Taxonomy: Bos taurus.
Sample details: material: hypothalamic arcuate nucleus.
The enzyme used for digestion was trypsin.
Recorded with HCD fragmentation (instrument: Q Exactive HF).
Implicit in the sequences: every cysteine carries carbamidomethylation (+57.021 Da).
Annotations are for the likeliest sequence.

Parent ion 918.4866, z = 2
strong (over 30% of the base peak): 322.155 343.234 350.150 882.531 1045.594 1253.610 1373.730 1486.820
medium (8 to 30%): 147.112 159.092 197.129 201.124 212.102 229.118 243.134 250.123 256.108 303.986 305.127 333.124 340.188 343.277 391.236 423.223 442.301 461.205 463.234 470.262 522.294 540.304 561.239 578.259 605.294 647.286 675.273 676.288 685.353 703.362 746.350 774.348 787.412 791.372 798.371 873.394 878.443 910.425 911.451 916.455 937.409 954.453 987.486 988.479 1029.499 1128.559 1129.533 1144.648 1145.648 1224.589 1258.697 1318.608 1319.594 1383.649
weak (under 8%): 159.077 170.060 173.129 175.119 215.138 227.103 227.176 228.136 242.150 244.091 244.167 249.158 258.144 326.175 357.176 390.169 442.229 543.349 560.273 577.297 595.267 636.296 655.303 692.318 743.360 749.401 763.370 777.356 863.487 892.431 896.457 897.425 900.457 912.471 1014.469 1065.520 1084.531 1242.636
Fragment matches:
| m/z | ion |
|---|---|
| 882.531 | y8 |
| 1045.594 | y9 |
| 322.155 | a2 |
| 343.234 | y3 |
| 350.150 | b2 |
| 1486.820 | y13 |
| 1373.730 | y12 |
| 147.112 | y1 |
| 675.273 | b5-NH3 |
| 1258.697 | y11 |
| 159.092 | W immonium |
| 774.348 | b6-NH3 |
| 791.372 | b6 |
| 578.259 | b4 |
| 197.129 | internal VP |
| 1145.648 | y10 13C |
| 937.409 | b7-NH3 |
| 540.304 | internal PELTV |
| 243.134 | internal EL |
| 229.118 | internal LD |
| 340.188 | internal PEL |
| 1144.648 | y10 |
| 201.124 | internal TV |
| 463.234 | b3 |
| 442.301 | y4 |
| 227.103 | internal PE |
| 215.138 | internal LT |
| 543.349 | y5 |
| 173.129 | internal TV-CO |
| 442.229 | internal LDNV |
| 390.169 | internal YPE |
Proposed sequence: WYLDNVYPELTVPVK, 0.99
Modifications: none
Molecular formula: C89H130N18O24
Mass error: +4.4 ppm
Intensity explained: 53%
Cleavages seen: 10 of 14
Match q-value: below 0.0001
Species: Bos taurus
Stretches of unproven order: W1-Y2, P8-L10, P13-V14